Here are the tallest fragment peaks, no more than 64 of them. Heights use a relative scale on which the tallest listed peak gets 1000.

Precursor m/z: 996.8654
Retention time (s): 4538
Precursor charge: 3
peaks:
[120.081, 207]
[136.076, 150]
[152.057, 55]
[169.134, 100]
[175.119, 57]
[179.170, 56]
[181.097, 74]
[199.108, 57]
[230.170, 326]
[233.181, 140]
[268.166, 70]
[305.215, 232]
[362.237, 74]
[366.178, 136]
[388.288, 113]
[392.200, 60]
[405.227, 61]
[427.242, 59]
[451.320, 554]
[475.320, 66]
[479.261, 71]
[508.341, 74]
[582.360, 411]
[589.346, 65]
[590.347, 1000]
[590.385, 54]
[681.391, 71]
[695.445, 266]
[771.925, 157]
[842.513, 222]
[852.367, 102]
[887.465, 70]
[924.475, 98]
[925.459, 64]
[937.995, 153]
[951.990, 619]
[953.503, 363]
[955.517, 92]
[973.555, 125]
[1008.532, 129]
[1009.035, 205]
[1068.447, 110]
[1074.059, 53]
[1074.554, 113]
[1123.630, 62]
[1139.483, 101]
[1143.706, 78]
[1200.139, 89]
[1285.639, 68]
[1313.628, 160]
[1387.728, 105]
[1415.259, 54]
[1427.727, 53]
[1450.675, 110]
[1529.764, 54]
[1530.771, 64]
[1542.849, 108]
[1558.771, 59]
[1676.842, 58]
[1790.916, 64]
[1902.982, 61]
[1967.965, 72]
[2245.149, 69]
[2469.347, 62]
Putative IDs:
#1 (+304.21)-GLDPERIIGATDSSGELMFLMK(+304.21) | secure, 99%
Mods: a TMTpro tag on the N-terminus and a TMTpro tag on K22
Formula: C119[13C]14H220N28[15N]4O40S2
Theoretical neutral mass: 2987.5957 Da
Precursor mass error: -7.1 ppm
Share of listed intensity explained: 56%
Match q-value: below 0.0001
Observed mass: 2987.574 Da
Order not shown by the fragments: P4-R6, G9-D12, S13-G15
Fragment annotation:
ion	m/z
Imm-F	120.081
whole tag	305.215
b1	362.237
internal LMF	392.200
y1	451.320
b2	475.320
y2	582.360
b3	590.347
y3	695.445
b12++	771.925
y4	842.513
b15++	887.465
b16++	951.990
b6-NH3	955.517
y5	973.555
b17++	1008.532
y16++	1009.035
b18++	1074.059
b18++ isotope	1074.554
y19++	1200.139
b12	1542.849
y14	1790.916
b16	1902.982

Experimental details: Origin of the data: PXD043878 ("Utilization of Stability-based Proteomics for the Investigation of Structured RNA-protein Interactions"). Derived from Homo sapiens. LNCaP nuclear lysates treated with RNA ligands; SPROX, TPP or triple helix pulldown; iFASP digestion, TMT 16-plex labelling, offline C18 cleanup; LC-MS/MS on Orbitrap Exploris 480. The digesting enzyme was trypsin. Run on Orbitrap Exploris 480, fragmented with HCD.